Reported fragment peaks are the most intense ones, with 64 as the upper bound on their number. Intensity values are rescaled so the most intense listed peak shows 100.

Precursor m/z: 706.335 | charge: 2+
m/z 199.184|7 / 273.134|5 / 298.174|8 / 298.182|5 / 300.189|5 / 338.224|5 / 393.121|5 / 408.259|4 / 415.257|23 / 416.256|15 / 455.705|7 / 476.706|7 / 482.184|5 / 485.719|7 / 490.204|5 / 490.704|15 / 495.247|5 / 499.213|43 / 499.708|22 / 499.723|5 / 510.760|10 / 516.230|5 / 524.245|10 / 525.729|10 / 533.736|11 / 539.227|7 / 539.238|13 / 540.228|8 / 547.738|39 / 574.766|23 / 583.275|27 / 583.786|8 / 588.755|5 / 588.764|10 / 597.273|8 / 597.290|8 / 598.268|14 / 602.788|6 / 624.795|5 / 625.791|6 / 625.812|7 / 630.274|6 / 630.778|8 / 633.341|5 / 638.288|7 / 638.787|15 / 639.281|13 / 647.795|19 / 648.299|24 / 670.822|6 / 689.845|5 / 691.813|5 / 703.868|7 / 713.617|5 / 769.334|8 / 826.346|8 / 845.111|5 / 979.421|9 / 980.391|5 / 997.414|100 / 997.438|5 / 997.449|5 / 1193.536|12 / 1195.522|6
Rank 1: TDGLHNMGGNPVTV
Chance of being right: 99%
Elemental formula: C58H94N18O21S
Calculated mass: 1410.6562 Da
Bonds covered: 8 of 13
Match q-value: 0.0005
Assigned peaks:
internal PVT	298.174
y3-H2O	300.189
y4	415.257
b10-H2O++	490.204
b10-NH3++	490.704
b10++	499.213
b5	524.245
b11-NH3++	539.227
b11++	547.738
b12-NH3++	588.755
b12++	597.273
b6	638.288
b13-H2O++	638.787
b13-NH3++	639.281
b13++	647.795
b13++ M+1	648.299
b7	769.334
b8	826.346
b10-NH3	980.391
b10	997.414
b12	1193.536

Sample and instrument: Origin (species): Mus musculus. Experimental condition: material: plasma; extract: endogenous peptide extract. No enzymatic digestion preceded the measurement of these peptides. Instrument = timsTOF HT.